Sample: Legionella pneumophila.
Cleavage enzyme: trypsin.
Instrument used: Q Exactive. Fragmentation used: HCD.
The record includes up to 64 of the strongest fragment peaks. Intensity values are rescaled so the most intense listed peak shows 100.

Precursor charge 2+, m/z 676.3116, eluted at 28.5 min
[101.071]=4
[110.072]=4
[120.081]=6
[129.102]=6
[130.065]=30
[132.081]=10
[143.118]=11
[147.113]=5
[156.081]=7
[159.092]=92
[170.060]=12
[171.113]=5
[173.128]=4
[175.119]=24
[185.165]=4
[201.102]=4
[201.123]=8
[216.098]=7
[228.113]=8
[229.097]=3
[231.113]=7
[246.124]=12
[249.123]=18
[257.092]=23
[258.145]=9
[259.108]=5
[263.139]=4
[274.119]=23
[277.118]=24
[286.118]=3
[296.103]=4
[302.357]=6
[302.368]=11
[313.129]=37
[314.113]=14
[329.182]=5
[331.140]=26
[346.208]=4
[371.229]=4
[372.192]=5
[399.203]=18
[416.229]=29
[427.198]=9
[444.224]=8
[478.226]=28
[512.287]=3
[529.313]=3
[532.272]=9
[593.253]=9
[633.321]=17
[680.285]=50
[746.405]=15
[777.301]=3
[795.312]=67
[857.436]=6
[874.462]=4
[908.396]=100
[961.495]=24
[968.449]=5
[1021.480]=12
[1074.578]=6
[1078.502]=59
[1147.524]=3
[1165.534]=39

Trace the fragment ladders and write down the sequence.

Neutral mass 1350.609 Da (precursor m/z 676.3116, 2+).

The y series is read from the C-terminus and starts from water plus a proton (19.018):
y1 175.119: +156.101 = R
y? 478.226: +303.107 = an unresolved gap
y? 593.253: +115.027 = D
y? 680.285: +87.032 = S
y? 795.312: +115.027 = D
y? 908.396: +113.084 = L/I
y? 1021.480: +113.084 = L/I
y? 1078.502: +57.022 = G
y? 1165.534: +87.032 = S
What is left from the last y ion to MH+: 186.08 = W

Start at 1.007 (a proton) and follow the b series from the N-terminus:
b2 274.119: +273.112 = a gap that could be C(+57.02) + L/I, or S + W
b3 331.140: +57.021 = G
b4 444.224: +113.084 = L/I

Combined: WSGLLDSD<gap 303.107>R. These steps give only the mass of each gap. Mass does not tell L from I, so L stands for either.

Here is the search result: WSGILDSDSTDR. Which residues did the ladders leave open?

303.107: STD, 303.107 by calculation
Peptide mass: 1350.605 Da (calculated).

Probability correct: 99%
Fragment annotation:
  143.118 int. GI-CO
  159.092 imm. W
  171.113 int. GI
  175.119 y1
  246.124 a2
  258.145 int. SGI
  274.119 b2
  313.129 b3-H2O
  331.140 b3
  371.229 int. SGIL
  416.229 a4
  444.224 b4
  478.226 y4
  593.253 y5
  680.285 y6
  777.301 y7-H2O
  795.312 y7
  908.396 y8
  1021.480 y9
  1078.502 y10
  1147.524 y11-H2O
  1165.534 y11